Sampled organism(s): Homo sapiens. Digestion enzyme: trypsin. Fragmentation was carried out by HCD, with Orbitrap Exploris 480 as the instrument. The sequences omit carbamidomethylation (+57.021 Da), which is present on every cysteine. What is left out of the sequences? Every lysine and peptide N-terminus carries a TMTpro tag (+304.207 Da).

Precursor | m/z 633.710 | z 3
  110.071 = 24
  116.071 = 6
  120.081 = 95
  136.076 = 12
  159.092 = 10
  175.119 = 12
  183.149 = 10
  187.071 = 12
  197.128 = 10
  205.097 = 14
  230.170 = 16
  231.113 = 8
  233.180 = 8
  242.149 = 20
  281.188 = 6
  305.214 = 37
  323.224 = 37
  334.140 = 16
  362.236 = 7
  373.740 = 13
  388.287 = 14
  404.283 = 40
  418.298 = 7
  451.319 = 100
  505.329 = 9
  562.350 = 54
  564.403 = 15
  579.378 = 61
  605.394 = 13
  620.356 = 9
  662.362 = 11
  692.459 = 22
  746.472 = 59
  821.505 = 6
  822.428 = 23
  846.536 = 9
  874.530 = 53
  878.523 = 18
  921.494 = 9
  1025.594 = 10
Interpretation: VTGALQFGELQK
Posterior probability: 0.99
Mods: only the fixed ones; Matched intensity: 69%; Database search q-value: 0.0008; Organism: Homo sapiens; Stretches of unproven order: A4-L5
Annotated peaks:
immonium F 120.08
int(GE) 187.07
int(FG) 205.10
int(LQ) 242.15
whole tag 305.21
int(FGE) 334.14
b1 404.28
y1 451.32
b2 505.33
b3 562.35
y2 579.38
y3 692.46
b5 746.47
y4 821.51
a6 846.54
b6 874.53
y5 878.52
y6 1025.59